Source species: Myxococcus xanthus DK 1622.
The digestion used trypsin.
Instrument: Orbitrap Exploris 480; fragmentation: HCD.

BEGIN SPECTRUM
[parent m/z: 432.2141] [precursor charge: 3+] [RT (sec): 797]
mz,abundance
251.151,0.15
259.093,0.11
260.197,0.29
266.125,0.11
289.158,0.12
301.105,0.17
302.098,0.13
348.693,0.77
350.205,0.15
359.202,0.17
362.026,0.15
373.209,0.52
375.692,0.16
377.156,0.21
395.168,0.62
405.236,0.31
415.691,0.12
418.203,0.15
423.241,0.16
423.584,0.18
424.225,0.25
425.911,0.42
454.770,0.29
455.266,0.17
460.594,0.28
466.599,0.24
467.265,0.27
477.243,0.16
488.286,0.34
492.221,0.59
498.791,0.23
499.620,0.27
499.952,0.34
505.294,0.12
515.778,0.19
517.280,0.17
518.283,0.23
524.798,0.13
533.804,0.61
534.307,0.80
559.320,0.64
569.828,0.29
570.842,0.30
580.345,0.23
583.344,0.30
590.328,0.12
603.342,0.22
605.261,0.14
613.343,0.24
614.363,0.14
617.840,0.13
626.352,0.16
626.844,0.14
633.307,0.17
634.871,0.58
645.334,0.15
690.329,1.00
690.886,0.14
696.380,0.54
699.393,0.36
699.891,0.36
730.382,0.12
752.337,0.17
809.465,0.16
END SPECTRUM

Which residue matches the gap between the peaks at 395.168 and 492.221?
That is a gap of 97.053, so it matches proline (P) (residue mass 97.053).

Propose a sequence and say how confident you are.
AHGEPLGDEEIK
Assignment confidence: 0.99

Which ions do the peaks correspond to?
y2 at 260.197, b3 at 266.125, b4-H2O at 377.156, b4 at 395.168, b5 at 492.221, y4 at 518.283, y5 at 633.307, y6 at 690.329
Another precursor seems to contribute: QVGTVIHAGANVK (3+), giving y5 at 488.286, y6 at 559.320, y7 at 696.380, y8 at 809.465